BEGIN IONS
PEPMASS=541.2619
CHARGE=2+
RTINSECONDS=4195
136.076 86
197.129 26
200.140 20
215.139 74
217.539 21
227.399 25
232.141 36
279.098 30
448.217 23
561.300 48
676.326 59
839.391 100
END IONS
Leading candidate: EIYDLTDGR
Reliability: high, 99%
Species: Streptococcus pneumoniae; Measured neutral mass: 1080.509 Da; Residues the ladder does not order: E1-I2, T6-D7, G8-R9
Marked peaks:
mz,ion
839.391,y7
136.076,Y immonium
215.139,a2
676.326,y6
561.300,y5
232.141,y2
279.098,YD internal
448.217,y4

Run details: Sample: Streptococcus pneumoniae D39. The study examines how the conserved streptococcal S protein (Ess) coordinates cell wall repair and modification in Streptococcus pneumoniae. Proteins interacting with the S protein were identified by GFP-Trap pull-down of a GFP-Ess fusion strain compared with a strain expressing GFP alone as a negative control, followed by LC-MS/MS. Digest: trypsin. Data were collected on Orbitrap Exploris 480.